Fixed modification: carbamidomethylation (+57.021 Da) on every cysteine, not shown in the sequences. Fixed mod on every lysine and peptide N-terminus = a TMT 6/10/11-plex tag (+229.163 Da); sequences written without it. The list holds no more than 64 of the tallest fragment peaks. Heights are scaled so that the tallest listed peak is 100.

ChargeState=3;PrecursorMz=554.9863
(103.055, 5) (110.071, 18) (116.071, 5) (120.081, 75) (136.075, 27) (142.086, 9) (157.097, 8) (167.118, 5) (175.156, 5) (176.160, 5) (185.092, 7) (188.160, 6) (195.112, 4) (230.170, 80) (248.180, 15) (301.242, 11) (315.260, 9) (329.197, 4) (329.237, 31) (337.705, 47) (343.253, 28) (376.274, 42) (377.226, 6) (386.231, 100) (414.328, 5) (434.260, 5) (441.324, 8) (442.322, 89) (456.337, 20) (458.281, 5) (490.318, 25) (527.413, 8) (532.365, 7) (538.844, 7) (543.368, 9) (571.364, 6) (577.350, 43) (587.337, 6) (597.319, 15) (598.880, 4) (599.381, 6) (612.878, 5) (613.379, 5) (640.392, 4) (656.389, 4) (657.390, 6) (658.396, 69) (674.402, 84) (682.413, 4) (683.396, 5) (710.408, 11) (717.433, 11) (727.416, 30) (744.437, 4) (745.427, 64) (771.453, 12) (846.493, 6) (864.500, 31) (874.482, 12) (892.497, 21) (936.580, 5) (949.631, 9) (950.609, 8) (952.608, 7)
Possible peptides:
1. LLSDSFPPSNK (near certain)
Modified residues: only the fixed ones; Precursor error: -1.4 ppm; Bond coverage: 10 of 10; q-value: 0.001; From protein: Talin-1 (TLN1, P54939); Species: Gallus gallus; Stretches of unproven order: none
Annotation:
m/z 120.08: F immonium
m/z 157.10: int. PS-CO
m/z 167.12: int. PP-CO
m/z 185.09: int. PS
m/z 195.11: int. PP
m/z 230.17: tag ion
m/z 315.26: a1+
m/z 337.71: y4++
m/z 343.25: b1+
m/z 376.27: y1+
m/z 377.23: y5-H2O++
m/z 386.23: y5++
m/z 456.34: b2+
m/z 490.32: y2+
m/z 543.37: b3+
m/z 577.35: y3+
m/z 640.39: b4-H2O+
m/z 656.39: y4-H2O+
m/z 658.40: b4+
m/z 674.40: y4+
m/z 717.43: a5+
m/z 727.42: b5-H2O+
m/z 745.43: b5+
m/z 771.45: y5+
m/z 864.50: a6+
m/z 874.48: b6-H2O+
m/z 892.50: b6+

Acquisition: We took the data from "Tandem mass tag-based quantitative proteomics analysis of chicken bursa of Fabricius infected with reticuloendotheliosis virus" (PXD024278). Organism: Gallus gallus. The study examines how reticuloendotheliosis virus infection changes the proteome of the chicken bursa of Fabricius over time. Uninfected control chickens were compared with chickens 7, 14, 21 and 28 days after intraperitoneal infection, three chickens per group, using TMT labelling with all groups pooled in each multiplexed set. Sample details: strain: specific-pathogen-free chicken; material: bursa of Fabricius; fraction: 8. The peptides come from proteins digested with trypsin. Spectra were recorded on Q Exactive Plus using HCD fragmentation.